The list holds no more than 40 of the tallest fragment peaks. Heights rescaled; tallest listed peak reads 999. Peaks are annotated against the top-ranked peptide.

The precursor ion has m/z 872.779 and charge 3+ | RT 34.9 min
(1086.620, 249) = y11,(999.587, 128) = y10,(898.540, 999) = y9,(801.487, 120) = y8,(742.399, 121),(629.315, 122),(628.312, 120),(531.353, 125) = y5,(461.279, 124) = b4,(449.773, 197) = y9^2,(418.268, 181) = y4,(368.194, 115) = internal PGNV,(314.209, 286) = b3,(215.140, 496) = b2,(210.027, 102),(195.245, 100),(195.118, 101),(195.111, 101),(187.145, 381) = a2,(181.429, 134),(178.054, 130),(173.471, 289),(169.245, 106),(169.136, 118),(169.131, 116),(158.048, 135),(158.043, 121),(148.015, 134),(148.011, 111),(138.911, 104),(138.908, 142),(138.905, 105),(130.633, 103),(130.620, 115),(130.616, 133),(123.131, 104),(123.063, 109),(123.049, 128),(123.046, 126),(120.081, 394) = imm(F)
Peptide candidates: {"TLVFLSDGFDNSSFSTPGNVISLAK": 0.90}
PTMs: none
Molecular formula: C118H182N28O39
Backbone bonds with an ion: 9 of 24
From protein: VWFA domain-containing protein (KsCSTR_03400, Q1PXY1)
Location: 429-453
Organism: Kuenenia stuttgartiensis
Precursor neutral mass: 2615.315 Da

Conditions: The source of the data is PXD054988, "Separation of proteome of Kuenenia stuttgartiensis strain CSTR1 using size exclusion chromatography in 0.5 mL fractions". Species: Candidatus Kuenenia stuttgartensis. The sample: run type: fraction series; strain: CSTR1; material: cell extract; extract: size exclusion fraction F4 (0.5 mL); fraction: F4. Cleavage enzyme: trypsin. The instrument was Orbitrap Fusion, and the fragmentation method was HCD.